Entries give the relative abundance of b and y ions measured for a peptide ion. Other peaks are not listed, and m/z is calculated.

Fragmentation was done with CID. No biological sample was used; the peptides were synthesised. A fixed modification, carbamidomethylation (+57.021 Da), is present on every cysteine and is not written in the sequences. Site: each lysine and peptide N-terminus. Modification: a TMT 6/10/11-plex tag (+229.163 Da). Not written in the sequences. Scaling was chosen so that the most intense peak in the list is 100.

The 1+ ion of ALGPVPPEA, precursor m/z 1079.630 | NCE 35
- 413.203 (17) "y4"
- 414.291 (11) "b2"
- 471.313 (14) "b3"
- 568.366 (7) "b4"
- 609.324 (1) "y6"
- 666.346 (7) "y7"
- 667.434 (100) "b5"
- 764.487 (2) "b6"
- 779.430 (4) "y8"
- 990.582 (18) "b8"

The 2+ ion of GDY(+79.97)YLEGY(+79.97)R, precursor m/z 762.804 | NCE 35
- 287.192 (5) "b1"
- 359.152 (2) "y5++"
- 402.219 (48) "b2"
- 418.149 (5) "y2"
- 440.684 (2) "y6++"
- 475.170 (75) "y3"
- 604.213 (7) "y4"
- 619.712 (2) "y8++"
- 645.248 (14) "b3"
- 717.297 (14) "y5"
- 808.312 (20) "b4"
- 880.360 (16) "y6"
- 921.396 (43) "b5"
- 1050.438 (100) "b6"
- 1107.460 (12) "b7"
- 1123.390 (43) "y7"
- 1238.417 (5) "y8"
- 1350.489 (13) "b8"

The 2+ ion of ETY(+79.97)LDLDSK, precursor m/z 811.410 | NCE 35
- 346.213 (1) "y4++"
- 359.213 (13) "b1"
- 376.276 (21) "y1"
- 460.260 (3) "b2"
- 463.308 (100) "y2"
- 578.335 (10) "y3"
- 581.783 (2) "y7++"
- 632.307 (2) "y8++"
- 691.419 (59) "y4"
- 703.290 (7) "b3"
- 816.374 (3) "b4"
- 919.530 (8) "y6"
- 931.401 (64) "b5"
- 1044.485 (9) "b6"
- 1159.512 (83) "b7"
- 1162.559 (4) "y7"
- 1246.544 (8) "b8"
- 1263.607 (14) "y8"

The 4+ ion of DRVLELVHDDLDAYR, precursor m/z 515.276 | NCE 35
- 175.119 (1) "y1"
- 251.153 (1) "b2++"
- 338.182 (2) "y2"
- 345.197 (2) "b1"
- 397.906 (14) "b8+++"
- 409.219 (15) "y3"
- 421.750 (5) "b5++"
- 436.249 (35) "b9+++"
- 474.591 (100) "b10+++"
- 478.292 (11) "b6++"
- 502.725 (5) "y8++"
- 524.246 (17) "y4"
- 527.827 (32) "b7++"
- 550.628 (38) "b12+++"
- 571.969 (3) "y14+++"
- 574.307 (6) "b13+++"
- 596.356 (6) "b8++"
- 608.801 (1) "y10++"
- 637.330 (14) "y5"
- 653.869 (1) "b9++"
- 673.323 (1) "y11++"
- 711.383 (9) "b10++"
- 752.357 (11) "y6"
- 867.384 (12) "y7"
- 955.577 (2) "b6"
- 1054.646 (1) "b7"

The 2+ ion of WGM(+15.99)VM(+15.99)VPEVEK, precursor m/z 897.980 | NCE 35
- 376.276 (2) "y1"
- 604.387 (2) "y3"
- 830.482 (7) "y5"
- 866.410 (100) "b5"
- 929.551 (1) "y6"
- 965.479 (2) "b6"

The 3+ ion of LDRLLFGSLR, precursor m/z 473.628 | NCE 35
- 175.119 (29) "y1"
- 188.121 (6) "y3++"
- 288.203 (3) "y2"
- 290.166 (4) "y5++"
- 307.695 (38) "b3++"
- 343.254 (13) "b1"
- 346.708 (2) "y6++"
- 364.237 (10) "b4++"
- 375.235 (8) "y3"
- 403.250 (1) "y7++"
- 420.779 (12) "b5++"
- 432.257 (47) "y4"
- 458.281 (89) "b2"
- 481.301 (97) "y8++"
- 494.313 (12) "b6++"
- 522.824 (13) "b7++"
- 538.814 (18) "y9++"
- 566.340 (58) "b8++"
- 579.325 (64) "y5"
- 614.382 (13) "b3"
- 622.882 (100) "b9++"
- 692.409 (20) "y6"
- 805.493 (21) "y7"
- 840.550 (1) "b5"
- 1131.672 (4) "b8"

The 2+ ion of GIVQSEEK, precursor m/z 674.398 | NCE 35
- 287.192 (38) "b1"
- 376.276 (72) "y1"
- 400.276 (84) "b2"
- 425.229 (12) "y5++"
- 499.344 (72) "b3"
- 505.318 (57) "y2"
- 531.306 (3) "y7++"
- 627.403 (67) "b4"
- 634.361 (29) "y3"
- 714.435 (17) "b5"
- 721.393 (72) "y4"
- 843.477 (57) "b6"
- 849.452 (51) "y5"
- 948.520 (100) "y6"
- 972.520 (55) "b7"
- 1061.604 (16) "y7"

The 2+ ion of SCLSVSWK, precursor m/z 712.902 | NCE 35
- 317.202 (14) "b1"
- 376.276 (41) "y1"
- 477.233 (37) "b2"
- 562.355 (65) "y2"
- 590.317 (32) "b3"
- 649.387 (100) "y3"
- 677.349 (56) "b4"
- 748.456 (45) "y4"
- 776.417 (45) "b5"
- 835.488 (72) "y5"
- 863.449 (40) "b6"
- 948.572 (26) "y6"
- 1049.529 (9) "b7"
- 1108.602 (24) "y7"